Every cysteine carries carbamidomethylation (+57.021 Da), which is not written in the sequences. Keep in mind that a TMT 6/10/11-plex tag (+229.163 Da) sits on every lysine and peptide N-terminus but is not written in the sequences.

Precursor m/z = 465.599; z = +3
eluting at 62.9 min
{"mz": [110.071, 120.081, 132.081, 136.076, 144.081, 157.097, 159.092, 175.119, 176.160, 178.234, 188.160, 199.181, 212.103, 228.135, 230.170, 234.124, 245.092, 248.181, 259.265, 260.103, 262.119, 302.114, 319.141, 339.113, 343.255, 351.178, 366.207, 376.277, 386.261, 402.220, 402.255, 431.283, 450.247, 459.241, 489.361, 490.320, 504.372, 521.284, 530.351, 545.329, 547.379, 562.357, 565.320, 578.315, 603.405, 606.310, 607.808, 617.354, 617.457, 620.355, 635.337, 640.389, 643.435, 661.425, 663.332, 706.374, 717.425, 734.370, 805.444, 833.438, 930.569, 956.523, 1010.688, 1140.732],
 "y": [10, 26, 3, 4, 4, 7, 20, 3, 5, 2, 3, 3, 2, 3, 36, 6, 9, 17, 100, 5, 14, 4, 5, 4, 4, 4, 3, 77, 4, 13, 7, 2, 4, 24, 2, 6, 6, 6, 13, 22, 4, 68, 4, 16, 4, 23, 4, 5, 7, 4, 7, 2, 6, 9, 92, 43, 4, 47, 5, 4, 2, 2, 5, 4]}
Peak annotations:
376.277,y1
562.357,y2
661.425,y3
402.220,b2
459.241,b3
606.310,b4
663.332,b5
734.370,b6
833.438,b7
545.329,y2-NH3
578.315,a4
635.337,a5
706.374,a6
805.444,a7
228.135,int. GAV
262.119,int. GFG
120.081,imm. F
159.092,imm. W
230.170,intact tag
Best hit: GDGFGAVWK (secure)
Protein: Protein hit (hit, O07513)
Protein positions: 112-120
Protein's organism: Bacillus subtilis
Observed mass: 1393.775 Da
Residues the ladder does not order: G1-D2

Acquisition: Organism: Bacillus subtilis PY79. The sample: strain: PY79; material: mature spores; extract: high pH reversed-phase peptide fraction; fraction: 5. The proteins underwent trypsin digestion. Measured on Orbitrap Fusion.